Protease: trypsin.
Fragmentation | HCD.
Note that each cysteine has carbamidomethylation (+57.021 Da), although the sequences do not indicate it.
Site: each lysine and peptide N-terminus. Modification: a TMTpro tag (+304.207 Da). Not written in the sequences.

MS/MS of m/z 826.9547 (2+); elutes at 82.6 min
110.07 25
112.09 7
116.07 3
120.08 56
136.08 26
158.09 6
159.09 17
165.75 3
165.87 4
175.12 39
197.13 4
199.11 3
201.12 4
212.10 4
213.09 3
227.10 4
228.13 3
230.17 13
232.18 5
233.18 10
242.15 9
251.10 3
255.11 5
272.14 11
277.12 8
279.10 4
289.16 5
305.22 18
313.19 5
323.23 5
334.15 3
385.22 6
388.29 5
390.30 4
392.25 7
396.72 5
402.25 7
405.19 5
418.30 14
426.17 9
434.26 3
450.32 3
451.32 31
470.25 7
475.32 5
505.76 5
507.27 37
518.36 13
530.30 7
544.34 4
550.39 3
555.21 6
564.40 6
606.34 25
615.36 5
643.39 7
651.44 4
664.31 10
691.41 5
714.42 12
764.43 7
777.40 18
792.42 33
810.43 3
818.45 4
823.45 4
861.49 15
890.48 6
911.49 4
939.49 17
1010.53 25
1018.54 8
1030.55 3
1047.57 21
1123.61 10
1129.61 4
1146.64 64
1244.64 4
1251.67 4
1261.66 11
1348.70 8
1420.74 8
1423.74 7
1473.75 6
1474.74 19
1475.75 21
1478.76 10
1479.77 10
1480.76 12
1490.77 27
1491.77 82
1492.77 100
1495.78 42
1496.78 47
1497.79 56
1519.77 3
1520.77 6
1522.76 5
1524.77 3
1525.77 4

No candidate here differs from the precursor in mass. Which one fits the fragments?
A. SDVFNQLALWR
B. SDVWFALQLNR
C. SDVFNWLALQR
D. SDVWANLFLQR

B
How many b and y ions match? 7 for A, 18 for B, 7 for C and 9 for D.

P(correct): 0.99
Peak labels: 1146.64 [y9], 120.08 [imm F], 175.12 [y1], 507.27 [b2], 792.42 [b4], 606.34 [b3], 1010.53 [b6], 1047.57 [y8], 305.22 [whole tag], 939.49 [b5], 159.09 [imm W], 861.49 [y7], 714.42 [y6], 1261.66 [y10], 272.14 [y2-NH3], 1123.61 [b7], 392.25 [b1], 402.25 [y3], 112.09 [imm R-NH3], 643.39 [y5], 530.30 [y4], 764.43 [a4], 158.09 [y1-NH3], 385.22 [y3-NH3], 289.16 [y2], 405.19 [WFA internal], 313.19 [ALQ internal], 1244.64 [y10-NH3], 911.49 [a5], 818.45 [prec-NH3 2+], 1129.61 [y9-NH3], 1251.67 [b8], 1030.55 [y8-NH3]